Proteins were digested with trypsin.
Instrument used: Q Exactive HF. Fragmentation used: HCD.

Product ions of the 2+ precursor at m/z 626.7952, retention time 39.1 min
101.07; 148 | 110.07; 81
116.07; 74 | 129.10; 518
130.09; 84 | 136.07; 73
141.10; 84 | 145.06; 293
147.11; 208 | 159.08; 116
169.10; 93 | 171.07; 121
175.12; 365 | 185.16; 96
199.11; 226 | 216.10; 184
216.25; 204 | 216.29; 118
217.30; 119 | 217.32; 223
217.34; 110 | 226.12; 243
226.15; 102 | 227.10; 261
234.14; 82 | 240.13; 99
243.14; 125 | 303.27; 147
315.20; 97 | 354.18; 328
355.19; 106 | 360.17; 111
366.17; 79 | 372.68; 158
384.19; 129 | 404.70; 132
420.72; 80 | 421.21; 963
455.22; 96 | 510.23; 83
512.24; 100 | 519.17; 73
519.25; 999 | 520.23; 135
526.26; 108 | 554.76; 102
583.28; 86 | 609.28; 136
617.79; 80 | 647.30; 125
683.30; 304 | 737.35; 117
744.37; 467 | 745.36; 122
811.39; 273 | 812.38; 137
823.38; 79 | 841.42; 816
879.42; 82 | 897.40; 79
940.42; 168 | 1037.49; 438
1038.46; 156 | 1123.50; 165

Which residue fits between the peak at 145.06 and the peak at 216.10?
They sit 71.04 apart, and that matches alanine (A) (residue mass 71.04).

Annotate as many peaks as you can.
175.12,y1+ +R
520.23,y4+ +ESE
683.30,y5+ +Y
811.39,y6+ +K
1037.49,y8+ +PE
519.25,y8++
554.76,y9++ +A
583.28,y10++ +G
145.06,b2+ +SG
216.10,b3+ +A
617.79,prec-H2O++
226.12,GAP internal
647.30,PEKYE internal
136.07,Y immonium

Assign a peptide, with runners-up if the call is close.
SGAPEKYESER
Posterior probability: 99%

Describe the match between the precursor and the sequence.
The m/z calculates to 626.7938, so the error is +2.2 ppm.

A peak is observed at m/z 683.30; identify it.
m/z 683.30, ion y5+, the last 5 residues (YESER), charge 1+.

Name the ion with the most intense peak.
m/z 519.25: y8++, the last 8 residues (PEKYESER), charge 2+.

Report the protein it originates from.
Myelin-associated glycoprotein (MAG, P20916), residues 565 to 575.